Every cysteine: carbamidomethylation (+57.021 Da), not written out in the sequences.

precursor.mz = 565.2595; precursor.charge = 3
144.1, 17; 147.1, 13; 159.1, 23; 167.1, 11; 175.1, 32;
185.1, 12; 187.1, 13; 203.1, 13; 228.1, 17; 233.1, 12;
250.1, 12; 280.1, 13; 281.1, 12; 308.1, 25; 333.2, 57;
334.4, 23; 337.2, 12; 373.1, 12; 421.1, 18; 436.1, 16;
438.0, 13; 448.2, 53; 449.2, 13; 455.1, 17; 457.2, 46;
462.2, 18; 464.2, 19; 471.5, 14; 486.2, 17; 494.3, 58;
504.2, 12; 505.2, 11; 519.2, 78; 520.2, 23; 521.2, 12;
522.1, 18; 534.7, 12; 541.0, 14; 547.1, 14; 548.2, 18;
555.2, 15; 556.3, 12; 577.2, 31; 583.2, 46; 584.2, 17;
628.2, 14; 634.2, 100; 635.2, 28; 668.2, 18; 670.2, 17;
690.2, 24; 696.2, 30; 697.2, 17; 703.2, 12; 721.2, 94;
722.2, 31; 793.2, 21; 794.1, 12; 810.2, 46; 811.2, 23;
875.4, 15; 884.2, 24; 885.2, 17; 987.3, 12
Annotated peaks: 175.1 is y1, 333.2 is y3, 167.1 is y3^2+, 448.2 is y4, 519.2 is y5, 634.2 is y6, 721.2 is y7, 884.2 is y8, 436.1 is b3, 583.2 is b4, 696.2 is b5, 810.2 is b6, 228.1 is y2-H2O, 449.2 is y4 M+1, 520.2 is y5 M+1, 584.2 is b4 M+1, 635.2 is y6 M+1, 697.2 is b5 M+1, 722.2 is y7 M+1, 811.2 is b6 M+1, 885.2 is y8 M+1
Candidates, best first: {"KFCFINYSDADSAR": "high"}
Precursor mass error: +0.0 ppm | Neutral mass: 1692.757 Da | Stretches of unproven order: K1-C3, S12-A13

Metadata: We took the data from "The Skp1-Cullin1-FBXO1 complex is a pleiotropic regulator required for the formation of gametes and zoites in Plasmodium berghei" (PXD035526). Organism of origin: Plasmodium berghei anka. Conditions of this sample: strain: ANKA; extract: anti-HA co-immunoprecipitation. The fragment scans are low resolution (about ±0.5 m/z).